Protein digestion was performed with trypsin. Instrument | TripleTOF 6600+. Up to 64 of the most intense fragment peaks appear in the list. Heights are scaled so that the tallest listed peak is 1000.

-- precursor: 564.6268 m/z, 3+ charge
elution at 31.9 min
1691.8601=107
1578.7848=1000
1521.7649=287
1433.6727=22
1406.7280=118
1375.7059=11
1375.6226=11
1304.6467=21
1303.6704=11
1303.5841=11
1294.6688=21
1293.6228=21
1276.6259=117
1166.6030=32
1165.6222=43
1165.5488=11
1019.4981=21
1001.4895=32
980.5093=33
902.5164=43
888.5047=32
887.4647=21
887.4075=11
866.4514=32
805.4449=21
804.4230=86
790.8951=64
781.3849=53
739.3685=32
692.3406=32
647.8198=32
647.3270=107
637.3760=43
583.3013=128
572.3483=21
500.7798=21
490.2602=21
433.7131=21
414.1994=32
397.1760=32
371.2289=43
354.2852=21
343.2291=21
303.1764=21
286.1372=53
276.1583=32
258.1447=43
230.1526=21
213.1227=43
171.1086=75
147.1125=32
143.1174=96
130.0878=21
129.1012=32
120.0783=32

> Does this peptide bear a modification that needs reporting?
None.

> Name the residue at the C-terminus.
The residue is lysine (K).

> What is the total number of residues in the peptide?
Its length is 14 residues.

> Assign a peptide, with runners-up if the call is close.
LGDLQGELKEWFEK (confidence 0.99)

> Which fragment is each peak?
- 1578.7848: y_13
- 1521.7649: y_12
- 583.3013: y_9++
- 1406.7280: y_11
- 1276.6259: y_10-NH3
- 647.3270: y_10++
- 1691.8601: parent
- 143.1174: a_2
- 286.1372: b_3
- 781.3849: y_13-NH3++
- 258.1447: a_3
- 371.2289: internal ELK
- 120.0783: imm. F
- 129.1012: y_1-H2O
- 147.1125: y_1
- 276.1583: y_2
- 414.1994: internal GDLQ
- 866.4514: y_6
- 130.0878: y_1-NH3
- 490.2602: y_7++
- 1293.6228: y_10

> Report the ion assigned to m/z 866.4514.
mz=866.4514; ion=y_6; description=the last 6 residues (KEWFEK), charge 1+